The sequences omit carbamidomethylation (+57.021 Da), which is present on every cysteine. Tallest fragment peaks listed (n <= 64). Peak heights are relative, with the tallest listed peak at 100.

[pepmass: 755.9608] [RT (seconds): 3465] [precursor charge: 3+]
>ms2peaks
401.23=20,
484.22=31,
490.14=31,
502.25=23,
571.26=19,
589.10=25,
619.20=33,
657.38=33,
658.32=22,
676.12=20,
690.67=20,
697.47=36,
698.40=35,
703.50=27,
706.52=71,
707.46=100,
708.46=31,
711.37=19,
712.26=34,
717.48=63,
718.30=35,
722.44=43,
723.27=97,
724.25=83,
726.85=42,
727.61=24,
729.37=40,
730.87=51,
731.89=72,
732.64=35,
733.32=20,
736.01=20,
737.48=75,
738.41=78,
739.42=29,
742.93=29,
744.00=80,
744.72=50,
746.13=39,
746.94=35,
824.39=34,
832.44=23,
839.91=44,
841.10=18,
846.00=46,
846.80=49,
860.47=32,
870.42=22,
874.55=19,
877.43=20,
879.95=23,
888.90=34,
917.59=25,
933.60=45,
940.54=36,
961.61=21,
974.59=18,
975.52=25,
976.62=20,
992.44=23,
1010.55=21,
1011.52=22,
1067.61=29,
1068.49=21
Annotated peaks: y5 at 490.14 | y6 +E at 619.20 | y8 +EE at 877.43 | y9 +D at 992.44 | b4 at 401.23 | b5 +T at 502.25 | b7 +SS at 676.12 | b8 +G at 733.32 | b9 +V at 832.44 | b15^2 at 824.39 | b16^2 +E at 888.90 | b17^2 +G at 917.59 | b19^2 +DA at 1010.55 | b20^2 +N at 1067.61 | b6-18 at 571.26 | b16-18^2 at 879.95 | b19-98^2 at 961.61 | b12-98^2 or b6 at 589.10 | precursor-98^3 at 723.27
Proposed sequence: VSDVTSSGVQS[+79.9663]FDEEEGDANN
Certainty: highly likely
Next best: none
Modifications: phosphorylation on S11
Mass error: +0.5 ppm
Matched intensity: 23%
Bond coverage: 12 of 20
Source protein: Protein FAM131B (Fam131b, Q3TY60)
Protein positions: 312-332
Protein's organism: Mus musculus
Order taken from the database: V1-V4, Q10-F12, D18-A19

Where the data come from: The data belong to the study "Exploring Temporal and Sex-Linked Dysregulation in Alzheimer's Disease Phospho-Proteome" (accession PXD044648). organism=Mus musculus. Experimental condition: material: hippocampus; time: 9 months of age; extract: TiO2-enriched phosphopeptides. Proteolytic enzyme: trypsin. Run on LTQ Orbitrap Elite, fragmented with CID. Fragment tolerance: 0.5 m/z.